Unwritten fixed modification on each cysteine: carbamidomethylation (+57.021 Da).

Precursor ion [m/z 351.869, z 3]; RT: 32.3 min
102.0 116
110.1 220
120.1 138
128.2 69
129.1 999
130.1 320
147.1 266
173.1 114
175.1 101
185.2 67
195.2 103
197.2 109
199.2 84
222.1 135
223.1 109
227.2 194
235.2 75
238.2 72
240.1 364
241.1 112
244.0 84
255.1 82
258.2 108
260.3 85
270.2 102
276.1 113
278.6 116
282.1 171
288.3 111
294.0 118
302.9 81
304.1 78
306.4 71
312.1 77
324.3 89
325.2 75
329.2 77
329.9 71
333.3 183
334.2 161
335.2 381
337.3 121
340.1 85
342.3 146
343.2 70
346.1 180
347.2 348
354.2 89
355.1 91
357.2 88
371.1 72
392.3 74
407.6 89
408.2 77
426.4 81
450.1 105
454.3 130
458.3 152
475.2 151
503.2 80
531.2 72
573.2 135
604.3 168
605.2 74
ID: (pyro)-QKLPEKAEK
ID confidence: 0.99
Modifications: cyclisation to pyroglutamate on the N-terminus; Formula: C47H80N12O15; Calculated monoisotopic mass: 1052.5866 Da; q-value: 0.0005; Stretches of unproven order: Q1-K2, L3-P4
Matched peaks: y1-18 = 129.1; y1 = 147.1; b2-18 = 222.1; y4^2 = 238.2; b2 = 240.1; y2 = 276.1; y5^2 = 302.9; y3-18 = 329.2; b3-18 = 335.2; y3 = 347.2; b6^2 = 354.2; y7^2 = 408.2; b8^2 = 454.3; y4 = 475.2; y5 = 604.3; y5 isotope = 605.2

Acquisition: Protein cleavage by trypsin. MS/MS fragmentation: HCD. Fragment tolerance: 0.5 m/z.